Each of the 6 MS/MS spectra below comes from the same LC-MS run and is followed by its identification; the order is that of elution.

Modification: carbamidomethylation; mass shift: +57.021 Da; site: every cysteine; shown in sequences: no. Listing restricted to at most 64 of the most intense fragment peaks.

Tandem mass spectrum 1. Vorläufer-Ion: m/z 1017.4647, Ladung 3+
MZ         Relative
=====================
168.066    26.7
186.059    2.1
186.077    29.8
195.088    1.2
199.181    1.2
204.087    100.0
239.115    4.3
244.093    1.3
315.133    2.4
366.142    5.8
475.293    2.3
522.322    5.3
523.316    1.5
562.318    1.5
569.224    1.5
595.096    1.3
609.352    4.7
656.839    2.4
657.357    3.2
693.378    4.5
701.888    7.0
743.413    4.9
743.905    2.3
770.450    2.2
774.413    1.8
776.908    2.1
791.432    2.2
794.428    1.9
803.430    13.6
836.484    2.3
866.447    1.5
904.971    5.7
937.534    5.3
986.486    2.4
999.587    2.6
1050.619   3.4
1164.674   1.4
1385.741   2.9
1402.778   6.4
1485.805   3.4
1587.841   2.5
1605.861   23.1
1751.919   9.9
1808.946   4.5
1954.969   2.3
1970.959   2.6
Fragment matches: 522.322 is y_4, 609.352 is y_5, 836.484 is y_7, 937.534 is y_8, 1050.619 is y_9, 239.115 is b_2, 794.428 is b_7, 168.066 is HexNAc-2H2O oxonium, 186.077 is HexNAc-H2O oxonium, 204.087 is HexNAc oxonium, 366.142 is HexHexNAc oxonium, 701.888 is Y0 2+, 803.430 is Y1 2+, 904.971 is Y2 2+, 1402.778 is Y0, 1605.861 is Y1, 1751.919 is Y1+Fuc, 1808.946 is Y2
Putative peptide: THNLTNLSPHLR with an N-glycan of about 1648 Da, composition not settled (0.90)

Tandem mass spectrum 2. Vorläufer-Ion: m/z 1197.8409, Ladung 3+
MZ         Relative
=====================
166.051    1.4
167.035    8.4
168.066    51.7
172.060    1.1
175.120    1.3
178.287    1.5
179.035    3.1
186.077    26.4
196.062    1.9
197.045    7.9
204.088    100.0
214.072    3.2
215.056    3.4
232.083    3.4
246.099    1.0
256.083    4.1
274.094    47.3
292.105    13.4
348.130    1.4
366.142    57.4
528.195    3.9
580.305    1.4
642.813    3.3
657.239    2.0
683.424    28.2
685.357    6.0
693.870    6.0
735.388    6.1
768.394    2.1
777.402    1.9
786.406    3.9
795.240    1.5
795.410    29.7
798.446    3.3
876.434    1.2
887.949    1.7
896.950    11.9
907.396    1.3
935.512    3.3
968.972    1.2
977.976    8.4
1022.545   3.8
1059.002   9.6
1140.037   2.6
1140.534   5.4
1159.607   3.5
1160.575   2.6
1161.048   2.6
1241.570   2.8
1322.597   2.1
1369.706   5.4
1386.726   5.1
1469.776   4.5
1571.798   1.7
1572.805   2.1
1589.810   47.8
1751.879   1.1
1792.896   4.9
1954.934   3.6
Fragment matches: 175.120 is y_1, 683.424 is y_7, 798.446 is y_8, 935.512 is y_9, 1022.545 is y_10, 1159.607 is y_11, 580.305 is y_11 2+, 168.066 is HexNAc-2H2O oxonium, 186.077 is HexNAc-H2O oxonium, 204.088 is HexNAc oxonium, 274.094 is NeuAc-H2O oxonium, 292.105 is NeuAc oxonium, 366.142 is HexHexNAc oxonium, 528.195 is Hex2HexNAc oxonium, 657.239 is HexHexNAcNeuAc oxonium, 693.870 is Y0 2+, 795.410 is Y1 2+, 896.950 is Y2 2+, 977.976 is Y3 2+, 1059.002 is Y4 2+, 1140.037 is Y5 2+, 1386.726 is Y0, 1589.810 is Y1, 1792.896 is Y2, 1954.934 is Y3, 1140.534 is Y5 2+ isotope
Putative peptide: LN[Glycan:HexNAc4Hex5NeuAc2]HSHDGPLGLAR (0.90)

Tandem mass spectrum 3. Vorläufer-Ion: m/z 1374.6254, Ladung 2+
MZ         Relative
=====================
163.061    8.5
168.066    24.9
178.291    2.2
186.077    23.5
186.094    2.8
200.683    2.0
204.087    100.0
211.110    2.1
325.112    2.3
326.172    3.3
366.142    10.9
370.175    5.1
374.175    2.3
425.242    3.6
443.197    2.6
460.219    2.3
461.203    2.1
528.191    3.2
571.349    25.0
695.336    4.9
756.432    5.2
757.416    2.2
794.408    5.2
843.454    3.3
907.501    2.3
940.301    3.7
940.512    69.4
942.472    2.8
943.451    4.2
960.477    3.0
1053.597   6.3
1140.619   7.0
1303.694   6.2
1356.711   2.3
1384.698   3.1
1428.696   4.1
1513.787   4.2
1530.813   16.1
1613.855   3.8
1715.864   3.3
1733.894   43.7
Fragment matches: 571.349 is y_5, 756.432 is y_7, 843.454 is y_8, 940.512 is y_9, 1053.597 is y_10, 1140.619 is y_11, 1303.694 is y_12, 960.477 is b_9, 1384.698 is b_13, 211.110 is b_2-NH3, 374.175 is b_3-NH3, 460.219 is b_4-H2O, 461.203 is b_4-NH3, 942.472 is b_9-H2O, 943.451 is b_9-NH3, 1356.711 is a_13, 168.066 is HexNAc-2H2O oxonium, 186.077 is HexNAc-H2O oxonium, 204.087 is HexNAc oxonium, 366.142 is HexHexNAc oxonium, 528.191 is Hex2HexNAc oxonium, 1530.813 is Y0, 1733.894 is Y1, 326.172 is internal-PVE, 370.175 is internal-PSGQ, 425.242 is internal-PVEV
Putative peptide: LN[Glycan:HexNAc2Hex5]YSLPSGQPVEVK at M+1 (0.90)

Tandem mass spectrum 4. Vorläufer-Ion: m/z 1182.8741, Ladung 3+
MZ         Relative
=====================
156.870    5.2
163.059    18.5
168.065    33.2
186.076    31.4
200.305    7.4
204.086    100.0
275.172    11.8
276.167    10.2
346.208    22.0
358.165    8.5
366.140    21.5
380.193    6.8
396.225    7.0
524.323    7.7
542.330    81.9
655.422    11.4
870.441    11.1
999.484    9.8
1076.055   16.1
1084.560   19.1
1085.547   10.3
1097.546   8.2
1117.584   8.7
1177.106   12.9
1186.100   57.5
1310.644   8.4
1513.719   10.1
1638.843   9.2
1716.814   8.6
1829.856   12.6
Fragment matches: 275.172 is y_2, 346.208 is y_3, 542.330 is y_5, 655.422 is y_6, 358.165 is b_3, 870.441 is b_7, 999.484 is b_8, 1513.719 is b_13, 168.065 is HexNAc-2H2O oxonium, 186.076 is HexNAc-H2O oxonium, 204.086 is HexNAc oxonium, 366.140 is HexHexNAc oxonium, 1084.560 is Y0 2+, 1186.100 is Y1 2+, 380.193 is internal-LHE, 396.225 is internal-PVAQ
Putative peptide: EDIYVLHEN[Glycan:HexNAc2Hex6]GTLEIPVAQK (0.90)

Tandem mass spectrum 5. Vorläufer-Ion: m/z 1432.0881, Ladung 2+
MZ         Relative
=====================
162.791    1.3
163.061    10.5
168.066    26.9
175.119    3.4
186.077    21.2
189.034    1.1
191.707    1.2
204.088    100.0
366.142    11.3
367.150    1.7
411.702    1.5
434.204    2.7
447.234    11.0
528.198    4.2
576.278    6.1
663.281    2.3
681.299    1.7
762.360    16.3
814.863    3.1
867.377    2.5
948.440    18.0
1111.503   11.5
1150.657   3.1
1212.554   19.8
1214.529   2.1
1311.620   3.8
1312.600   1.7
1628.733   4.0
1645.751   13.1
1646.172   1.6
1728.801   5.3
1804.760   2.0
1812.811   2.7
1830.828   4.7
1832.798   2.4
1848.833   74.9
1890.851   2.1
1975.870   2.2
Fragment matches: 175.119 is y_1, 447.234 is y_4, 576.278 is y_5, 762.360 is y_6, 948.440 is y_7, 1111.503 is y_8, 1212.554 is y_9, 1311.620 is y_10, 434.204 is b_4, 681.299 is b_6-NH3, 867.377 is b_7-NH3, 168.066 is HexNAc-2H2O oxonium, 186.077 is HexNAc-H2O oxonium, 204.088 is HexNAc oxonium, 366.142 is HexHexNAc oxonium, 528.198 is Hex2HexNAc oxonium, 1645.751 is Y0, 1848.833 is Y1
Putative peptide: GYN[Glycan:HexNAc2Hex5]VTYWWEGSQR at M+1 (0.90)

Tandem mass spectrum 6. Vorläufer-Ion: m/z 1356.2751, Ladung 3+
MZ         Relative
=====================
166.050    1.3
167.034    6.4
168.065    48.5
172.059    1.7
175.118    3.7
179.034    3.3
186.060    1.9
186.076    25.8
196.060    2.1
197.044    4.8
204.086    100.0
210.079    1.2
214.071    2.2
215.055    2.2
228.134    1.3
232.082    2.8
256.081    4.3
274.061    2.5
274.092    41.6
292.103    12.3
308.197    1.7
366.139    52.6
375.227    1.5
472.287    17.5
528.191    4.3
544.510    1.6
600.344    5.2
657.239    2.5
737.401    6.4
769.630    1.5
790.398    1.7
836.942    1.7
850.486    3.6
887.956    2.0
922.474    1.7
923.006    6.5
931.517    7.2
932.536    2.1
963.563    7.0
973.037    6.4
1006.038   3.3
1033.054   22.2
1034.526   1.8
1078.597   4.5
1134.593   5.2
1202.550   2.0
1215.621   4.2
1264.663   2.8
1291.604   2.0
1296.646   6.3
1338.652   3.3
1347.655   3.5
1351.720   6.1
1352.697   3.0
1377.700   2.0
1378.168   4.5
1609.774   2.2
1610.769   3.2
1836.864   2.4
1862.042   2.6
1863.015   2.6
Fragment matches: 175.118 is y_1, 472.287 is y_4, 600.344 is y_5, 737.401 is y_6, 850.486 is y_7, 963.563 is y_8, 1078.597 is y_9, 1264.663 is y_10, 1351.720 is y_11, 228.134 is y_4-NH3 2+, 168.065 is HexNAc-2H2O oxonium, 186.076 is HexNAc-H2O oxonium, 204.086 is HexNAc oxonium, 274.092 is NeuAc-H2O oxonium, 292.103 is NeuAc oxonium, 366.139 is HexHexNAc oxonium, 528.191 is Hex2HexNAc oxonium, 657.239 is HexHexNAcNeuAc oxonium, 931.517 is Y0 2+, 1033.054 is Y1 2+, 1134.593 is Y2 2+, 1215.621 is Y3 2+, 1296.646 is Y4 2+
Putative peptide: VLAN[Glycan:HexNAc4Hex5NeuAc2]LSWDILHQPSLR (0.90)

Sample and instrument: The sample is from Zalophus californianus. Sample conditions: material: cerebrospinal fluid; setting: stranded animals in rehabilitation, collected post-mortem. The protease used was trypsin. The spectra were recorded on Orbitrap Fusion Lumos.